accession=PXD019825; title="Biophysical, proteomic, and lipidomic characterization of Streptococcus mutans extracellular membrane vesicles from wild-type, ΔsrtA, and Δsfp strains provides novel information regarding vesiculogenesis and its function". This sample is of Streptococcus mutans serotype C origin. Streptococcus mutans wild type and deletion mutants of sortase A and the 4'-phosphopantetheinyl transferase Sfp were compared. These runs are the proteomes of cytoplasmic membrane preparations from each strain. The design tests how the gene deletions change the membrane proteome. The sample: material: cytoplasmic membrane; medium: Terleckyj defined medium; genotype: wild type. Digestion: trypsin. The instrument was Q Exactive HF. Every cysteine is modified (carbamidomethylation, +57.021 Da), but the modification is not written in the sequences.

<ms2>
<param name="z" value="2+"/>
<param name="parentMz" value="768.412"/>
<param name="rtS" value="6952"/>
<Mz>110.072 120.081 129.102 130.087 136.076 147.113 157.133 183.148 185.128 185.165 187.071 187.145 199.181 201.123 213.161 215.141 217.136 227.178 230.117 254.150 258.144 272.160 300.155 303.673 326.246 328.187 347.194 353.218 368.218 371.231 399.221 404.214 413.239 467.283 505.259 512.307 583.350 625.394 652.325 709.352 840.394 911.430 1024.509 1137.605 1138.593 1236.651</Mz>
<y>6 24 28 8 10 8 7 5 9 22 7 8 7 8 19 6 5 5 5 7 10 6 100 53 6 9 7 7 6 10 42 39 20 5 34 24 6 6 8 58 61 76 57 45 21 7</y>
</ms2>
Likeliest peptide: ADLVLLAMGFTGAEK
Assignment confidence: 0.99
Modifications: none
Chemical formula: C69H114N16O21S
Calculated monoisotopic mass: 1534.8065 Da
Taxon: Streptococcus mutans
Measured neutral mass: 1534.809 Da
Order not fixed by the main ion series: A1-D2, A13-E14
Fragment ions: {"120.081": "immonium F", "129.102": "y1-H2O", "130.087": "y1-NH3", "147.113": "y1", "157.133": "int(LA-CO)", "185.128": "int(LA)", "185.165": "int(LV-CO)", "187.071": "b2", "199.181": "int(LL-CO)", "213.161": "int(LV)", "227.178": "int(LL)", "258.144": "y2-H2O", "272.160": "a3", "300.155": "b3", "326.246": "int(LVL)", "328.187": "int(DLV)", "347.194": "y3", "371.231": "a4", "399.221": "b4", "404.214": "y4", "505.259": "y5", "512.307": "b5", "625.394": "b6", "652.325": "y6", "709.352": "y7", "840.394": "y8", "911.430": "y9", "1024.509": "y10", "1137.605": "y11", "1236.651": "y12"}